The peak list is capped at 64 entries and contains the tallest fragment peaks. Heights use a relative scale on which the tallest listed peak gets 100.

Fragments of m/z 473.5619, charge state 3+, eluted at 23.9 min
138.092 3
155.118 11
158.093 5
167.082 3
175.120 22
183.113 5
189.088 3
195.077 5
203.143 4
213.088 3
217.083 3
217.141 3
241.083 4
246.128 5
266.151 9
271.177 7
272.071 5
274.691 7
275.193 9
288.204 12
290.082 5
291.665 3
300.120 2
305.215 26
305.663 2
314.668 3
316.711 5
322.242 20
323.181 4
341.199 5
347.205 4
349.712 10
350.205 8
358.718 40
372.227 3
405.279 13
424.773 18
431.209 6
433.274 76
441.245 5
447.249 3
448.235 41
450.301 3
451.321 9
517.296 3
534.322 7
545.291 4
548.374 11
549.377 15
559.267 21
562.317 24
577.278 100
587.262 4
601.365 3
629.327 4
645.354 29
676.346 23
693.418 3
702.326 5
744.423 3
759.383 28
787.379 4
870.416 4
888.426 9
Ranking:
- [TMTpro]-QET[Phospho]VEC[Carbamidomethyl]LR (high, 99%)
Formula: C49[13C]7H97N14[15N]2O22PS; Matched intensity: 62%; Backbone bonds with an ion: 7 of 7; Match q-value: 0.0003; Measured neutral mass: 1417.664 Da
Annotation: 158.093 y1-NH3 | 175.120 y1 | 271.177 y2-NH3 | 272.071 int(EC[Carbamidomethyl]-H2O) | 288.204 y2 | 290.082 int(EC[Carbamidomethyl]) | 305.215 intact tag | 405.279 a1 | 431.209 y3-NH3 | 433.274 b1 | 448.235 y3 | 534.322 a2 | 545.291 b2-NH3 | 559.267 y4-H2O | 562.317 b2 | 577.278 y4 | 645.354 b3-H3PO4 | 676.346 y5 | 744.423 b4-H3PO4 | 759.383 y6-H3PO4 | 888.426 y7-H3PO4

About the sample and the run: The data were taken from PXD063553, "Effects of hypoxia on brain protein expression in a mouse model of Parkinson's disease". The sample was sourced from Mus musculus. Substantia nigra lysed in urea/SDS EPPS buffer, reduced, alkylated, SP3 cleanup, Lys-C/trypsin digestion, TMTpro labelling and pooling; Fe-NTA phosphopeptide enrichment, flow-through for total proteome with basic reversed-phase fractionation; Orbitrap Fusion Lumos/Eclipse LC-MS/MS. Digestion: trypsin. The fragments were produced by HCD.